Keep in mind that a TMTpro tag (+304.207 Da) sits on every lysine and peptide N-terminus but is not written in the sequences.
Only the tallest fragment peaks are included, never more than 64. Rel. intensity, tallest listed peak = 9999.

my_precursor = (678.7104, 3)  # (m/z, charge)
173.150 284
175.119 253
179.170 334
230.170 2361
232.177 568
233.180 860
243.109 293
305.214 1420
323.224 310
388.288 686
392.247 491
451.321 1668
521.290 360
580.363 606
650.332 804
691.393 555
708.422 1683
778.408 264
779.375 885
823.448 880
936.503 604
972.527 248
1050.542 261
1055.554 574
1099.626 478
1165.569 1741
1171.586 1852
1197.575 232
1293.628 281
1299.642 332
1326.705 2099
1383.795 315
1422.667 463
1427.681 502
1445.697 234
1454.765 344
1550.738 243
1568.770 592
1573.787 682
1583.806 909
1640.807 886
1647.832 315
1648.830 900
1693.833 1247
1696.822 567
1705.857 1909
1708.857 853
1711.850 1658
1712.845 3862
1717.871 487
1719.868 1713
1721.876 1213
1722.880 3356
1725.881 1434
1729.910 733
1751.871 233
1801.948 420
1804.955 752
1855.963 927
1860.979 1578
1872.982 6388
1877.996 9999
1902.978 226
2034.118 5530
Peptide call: SEEEKDQEK
Confidence in the match: highly likely
Other possibilities: n/a
Molecular formula: C68[13C]21H147N15[15N]6O31; Theoretical neutral mass: 2033.1098 Da; Precursor error: -0.2 ppm; Intensity explained: 24%; Cleavages seen: 8 of 8; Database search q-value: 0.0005; From protein: STE20-like serine/threonine-protein kinase (SLK, Q9H2G2); Protein positions: 469-477; Taxon: Homo sapiens; Observed mass: 2033.109 Da; Residues the ladder does not order: none
Fragment matches:
| m/z | ion |
|---|---|
| 305.21 | intact tag |
| 392.25 | b1 |
| 451.32 | y1 |
| 521.29 | b2 |
| 580.36 | y2 |
| 650.33 | b3 |
| 691.39 | y3-NH3 |
| 708.42 | y3 |
| 779.38 | b4 |
| 823.45 | y4 |
| 1326.71 | b6 |
| 1454.77 | b7 |
| 1583.81 | b8 |
| 2034.12 | precursor |

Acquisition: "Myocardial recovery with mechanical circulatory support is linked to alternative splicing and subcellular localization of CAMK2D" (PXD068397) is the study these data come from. organism=Homo sapiens. For digestion, trypsin was used. Analysis was carried out on Q Exactive HF-X. The peak lists were processed by MaxQuant, which moves fragments of known charge to their 1+ m/z.